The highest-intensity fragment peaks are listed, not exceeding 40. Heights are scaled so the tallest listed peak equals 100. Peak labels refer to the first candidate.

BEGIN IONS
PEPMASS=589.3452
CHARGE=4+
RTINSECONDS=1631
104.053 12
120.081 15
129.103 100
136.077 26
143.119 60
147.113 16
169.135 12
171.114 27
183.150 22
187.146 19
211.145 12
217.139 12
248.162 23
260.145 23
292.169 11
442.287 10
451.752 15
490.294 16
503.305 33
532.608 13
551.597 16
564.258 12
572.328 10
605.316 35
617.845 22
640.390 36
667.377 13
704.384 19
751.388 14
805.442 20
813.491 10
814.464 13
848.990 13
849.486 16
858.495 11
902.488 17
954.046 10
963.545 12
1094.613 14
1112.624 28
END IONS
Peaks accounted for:
104.053: Imm-M
129.103: y1-H2O
136.077: Imm-Y
143.119: a2
147.113: y1
171.114: b2
183.150: internal PI-CO
211.145: internal PI
248.162: y2
260.145: internal MK
292.169: internal YK
451.752: y8^2
490.294: y4
572.328: y15^3
605.316: y5
640.390: b6
704.384: y6
848.990: y15-H2O^2
849.486: y15-H2O^2+i
902.488: y8
954.046: y17-H2O^2
1094.613: y10-H2O
1112.624: y10
Possible peptides:
* AVMKPIPTLYKPLPTVDLETK [0.99]
Mods: none
Elemental formula: C110H184N24O30S
Theoretical neutral mass: 2353.3331 Da
Bonds covered: 9 of 20
Protein match: Chorismate synthase (aroC, A0A8S0XXA5)
Location: 302-322
Organism: Acididesulfobacillus acetoxydans
Neutral mass: 2353.352 Da
Residues the ladder does not order: A1-V2, M3-I6, P7-K11, P12-L13, P14-T15, L18-E19

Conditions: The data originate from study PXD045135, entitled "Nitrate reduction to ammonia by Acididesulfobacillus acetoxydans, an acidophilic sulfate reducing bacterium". The sample comes from Acididesulfobacillus acetoxydans. The sample: strain: DSM 29876; material: cells; medium: anoxic basal medium with glycerol and yeast extract; time: mid-exponential phase; treatment: nitrate as electron acceptor (20 mM nitrate). Enzyme: trypsin. Mass spectrometer: Orbitrap Exploris 480. Fragmentation method: HCD.